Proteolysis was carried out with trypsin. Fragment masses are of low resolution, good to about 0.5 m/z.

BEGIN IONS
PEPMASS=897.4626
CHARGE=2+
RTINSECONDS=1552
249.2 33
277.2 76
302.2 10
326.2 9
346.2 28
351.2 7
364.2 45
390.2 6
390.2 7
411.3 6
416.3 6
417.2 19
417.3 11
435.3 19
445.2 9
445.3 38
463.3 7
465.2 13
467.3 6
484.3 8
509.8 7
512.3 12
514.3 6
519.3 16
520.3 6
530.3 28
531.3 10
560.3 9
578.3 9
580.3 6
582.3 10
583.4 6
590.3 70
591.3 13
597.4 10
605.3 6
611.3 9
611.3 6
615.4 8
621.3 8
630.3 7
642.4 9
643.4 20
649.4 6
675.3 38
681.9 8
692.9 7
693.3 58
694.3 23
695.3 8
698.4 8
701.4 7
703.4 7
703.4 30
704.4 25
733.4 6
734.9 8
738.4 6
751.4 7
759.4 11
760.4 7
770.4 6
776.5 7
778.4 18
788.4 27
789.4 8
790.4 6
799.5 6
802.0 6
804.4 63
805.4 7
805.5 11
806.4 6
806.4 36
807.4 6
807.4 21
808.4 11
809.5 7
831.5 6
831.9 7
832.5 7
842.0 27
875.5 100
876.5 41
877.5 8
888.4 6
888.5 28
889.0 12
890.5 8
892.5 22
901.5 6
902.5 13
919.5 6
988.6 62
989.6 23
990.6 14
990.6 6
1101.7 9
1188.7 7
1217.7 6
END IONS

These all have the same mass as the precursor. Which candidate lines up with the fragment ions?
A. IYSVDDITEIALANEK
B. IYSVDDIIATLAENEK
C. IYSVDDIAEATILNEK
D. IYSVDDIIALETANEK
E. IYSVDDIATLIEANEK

Answer: B
Matched b and y ions stand at 10 for A, 17 for B, 12 for C, 14 for D and 13 for E.

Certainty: 99%
Explained peaks: 875.5 -> y8, 277.2 -> b2, 590.3 -> y5, 804.4 -> y7, 988.6 -> y9, 693.3 -> b6, 364.2 -> b3, 876.5 -> y8 13C, 445.3 -> b4-H2O, 675.3 -> b6-H2O, 806.4 -> b7, 249.2 -> a2, 703.4 -> y6, 346.2 -> b3-H2O, 888.5 -> prec-H2O++, 788.4 -> b7-H2O, 694.3 -> b6 13C, 989.6 -> y9 13C, 435.3 -> a4, 778.4 -> a7, 519.3 -> y4, 591.3 -> y5 13C, 759.4 -> y14++, 578.3 -> b5, 560.3 -> b5-H2O, 1101.7 -> y10, 789.4 -> b7-H2O 13C, 805.4 -> y7 13C, 463.3 -> b4, 390.2 -> y3, 919.5 -> b8, 807.4 -> b7 13C, 901.5 -> b8-H2O, 990.6 -> b9, 520.3 -> y4 13C